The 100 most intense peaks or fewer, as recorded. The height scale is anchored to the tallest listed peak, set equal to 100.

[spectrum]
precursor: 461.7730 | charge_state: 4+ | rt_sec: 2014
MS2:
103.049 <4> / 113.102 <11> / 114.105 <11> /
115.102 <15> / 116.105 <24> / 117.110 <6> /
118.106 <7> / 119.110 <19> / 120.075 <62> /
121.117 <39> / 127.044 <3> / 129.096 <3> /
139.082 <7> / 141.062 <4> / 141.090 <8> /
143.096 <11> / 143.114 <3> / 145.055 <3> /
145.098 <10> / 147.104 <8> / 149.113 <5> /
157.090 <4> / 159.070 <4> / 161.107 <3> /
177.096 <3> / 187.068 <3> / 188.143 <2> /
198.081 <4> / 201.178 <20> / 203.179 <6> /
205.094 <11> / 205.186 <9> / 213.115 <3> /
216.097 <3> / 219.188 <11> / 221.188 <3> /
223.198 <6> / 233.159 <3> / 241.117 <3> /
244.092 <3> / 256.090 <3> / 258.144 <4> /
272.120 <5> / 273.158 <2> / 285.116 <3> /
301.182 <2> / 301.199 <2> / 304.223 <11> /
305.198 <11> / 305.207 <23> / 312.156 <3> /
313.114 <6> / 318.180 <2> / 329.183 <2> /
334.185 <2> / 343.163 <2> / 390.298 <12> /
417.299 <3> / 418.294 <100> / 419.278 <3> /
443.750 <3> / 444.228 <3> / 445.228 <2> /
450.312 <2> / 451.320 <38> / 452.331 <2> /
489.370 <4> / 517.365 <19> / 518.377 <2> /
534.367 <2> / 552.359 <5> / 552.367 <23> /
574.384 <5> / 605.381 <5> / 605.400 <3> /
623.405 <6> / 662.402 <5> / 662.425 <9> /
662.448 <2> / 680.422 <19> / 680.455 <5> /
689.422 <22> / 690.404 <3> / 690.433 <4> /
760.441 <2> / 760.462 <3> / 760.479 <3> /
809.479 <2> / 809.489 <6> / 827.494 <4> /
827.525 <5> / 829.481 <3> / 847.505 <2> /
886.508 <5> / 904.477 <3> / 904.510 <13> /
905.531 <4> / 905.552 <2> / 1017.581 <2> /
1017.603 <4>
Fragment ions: 451.320 y1, 552.367 y2, 623.405 y3, 680.422 y4, 827.494 y5, 418.294 b1, 517.365 b2, 574.384 b3, 689.422 b4, 760.441 b5, 904.510 b7, 1017.581 b8, 605.400 y3-H2O, 662.425 y4-H2O, 809.479 y5-H2O, 829.481 b6-H2O, 886.508 b7-H2O, 390.298 a1, 489.370 a2, 216.097 internal ASG, 244.092 internal GDA, 258.144 internal SGL, 318.180 internal GLF, 329.183 internal ASGL, 343.163 internal VGDA, 113.102 tag reporter, 114.105 tag reporter, 115.102 tag reporter, 116.105 tag reporter, 117.110 tag reporter, 118.106 tag reporter, 119.110 tag reporter, 121.117 tag reporter
Ranked matches:
1. [iTRAQ8plex]-LVGDASGLFGATK[iTRAQ8plex] | 0.99
Precursor mass error: -1.9 ppm | Matched intensity: 53% | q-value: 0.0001 | From protein: Leucine-rich repeat-containing N-terminal plant-type domain-containing protein (Ahy_A06g026677, A0A445CLA4) | Position in protein: 230-242 | Protein's organism: Arachis hypogaea | Residues whose order the peaks leave open: S6-G7

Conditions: Origin (species): Arachis hypogaea. Sample details: run type: fraction series; material: shell; extract: high-pH reversed-phase peptide fraction; itraq channels: mixed treatment conditions. The enzyme used for digestion was trypsin. Acquisition was done on TripleTOF 5600.